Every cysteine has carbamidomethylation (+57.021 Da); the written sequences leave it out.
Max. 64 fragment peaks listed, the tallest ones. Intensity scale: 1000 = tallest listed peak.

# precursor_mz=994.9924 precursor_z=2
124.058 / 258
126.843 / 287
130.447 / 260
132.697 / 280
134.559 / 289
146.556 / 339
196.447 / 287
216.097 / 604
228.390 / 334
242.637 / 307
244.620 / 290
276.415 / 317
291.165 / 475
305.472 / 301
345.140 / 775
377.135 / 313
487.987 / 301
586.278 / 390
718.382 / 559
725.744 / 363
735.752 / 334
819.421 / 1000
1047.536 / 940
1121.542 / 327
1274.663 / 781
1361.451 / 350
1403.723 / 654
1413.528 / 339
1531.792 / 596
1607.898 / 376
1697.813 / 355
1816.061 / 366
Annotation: b2 216.097 | y3 291.165 | b3 345.140 | b5 586.278 | y7 718.382 | y8 819.421 | y9 1047.536 | y11 1274.663 | y12 1403.723
Candidate: SQELQENIK(succ)TLQDASGK
Certainty: secure, 99%
PTMs: succinylation on K9
Share of listed intensity explained: 45%
From protein: Mitochondrial import inner membrane translocase subunit TIM44 (TIM44, Q01852)
Protein positions: 65-81
Neutral mass: 1987.970 Da
Stretches of unproven order: S1-Q2, L4-Q5, N7-I8, L11-A14, S15-K17

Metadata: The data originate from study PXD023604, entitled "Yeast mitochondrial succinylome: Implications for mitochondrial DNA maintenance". This sample is of Saccharomyces cerevisiae origin. The study maps lysine succinylation of proteins in purified mitochondria of Saccharomyces cerevisiae. Mitoplasts from wild type and an LSC1 deletion strain (succinyl-CoA ligase subunit) were analysed in biological triplicates, with anti-succinyllysine enrichment and a protein background aliquot. Digest: trypsin. The peptide ions were fragmented by HCD; the mass spectrometer was LTQ Orbitrap Elite.